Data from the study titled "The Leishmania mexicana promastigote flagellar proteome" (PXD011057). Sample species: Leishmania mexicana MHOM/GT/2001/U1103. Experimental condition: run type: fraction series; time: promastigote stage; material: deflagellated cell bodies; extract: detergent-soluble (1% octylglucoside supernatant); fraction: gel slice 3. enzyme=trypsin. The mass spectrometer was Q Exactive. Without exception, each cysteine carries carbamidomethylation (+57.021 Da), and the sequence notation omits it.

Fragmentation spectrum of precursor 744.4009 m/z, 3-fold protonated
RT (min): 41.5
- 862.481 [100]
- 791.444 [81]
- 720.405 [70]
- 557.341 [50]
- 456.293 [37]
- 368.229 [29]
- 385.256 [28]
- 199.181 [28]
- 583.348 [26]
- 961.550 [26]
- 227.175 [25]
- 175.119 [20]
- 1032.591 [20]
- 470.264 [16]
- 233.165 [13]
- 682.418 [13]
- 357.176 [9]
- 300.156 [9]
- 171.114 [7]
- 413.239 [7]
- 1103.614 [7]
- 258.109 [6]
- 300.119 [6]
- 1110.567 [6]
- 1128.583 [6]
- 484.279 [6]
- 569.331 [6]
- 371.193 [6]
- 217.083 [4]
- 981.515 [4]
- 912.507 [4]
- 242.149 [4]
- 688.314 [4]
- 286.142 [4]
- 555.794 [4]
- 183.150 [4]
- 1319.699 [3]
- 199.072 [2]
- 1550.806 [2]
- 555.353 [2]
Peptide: LLADAVVTESEAAVAAYTAPLR, almost certain
Mods: none | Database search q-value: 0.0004 | Protein: 5-methyltetrahydropteroyltriglutamate--homocysteine S-methyltransferase (LMXM_30_0010, E9B1E9) | Residues: 372-393 | Residues whose order the peaks leave open: A3-D4, T8-E9, S10-E11, P20-L21
Fragment annotation: {"171.114": "int. AV", "175.119": "y1", "199.072": "int. ES-H2O", "199.181": "a2", "217.083": "int. ES", "227.175": "b2", "242.149": "int. AAV", "258.109": "int. ADA", "286.142": "int. DAV", "300.156": "int. LAD", "357.176": "int. ADAV", "368.229": "y3-NH3", "371.193": "int. LADA", "385.256": "y3", "413.239": "b4", "456.293": "y4", "484.279": "b5", "555.353": "a6", "557.341": "y5", "583.348": "b6", "682.418": "b7", "720.405": "y6", "791.444": "y7", "862.481": "y8", "912.507": "b9", "961.550": "y9", "1032.591": "y10", "1103.614": "y11", "1110.567": "b11-H2O", "1128.583": "b11", "1319.699": "y13"}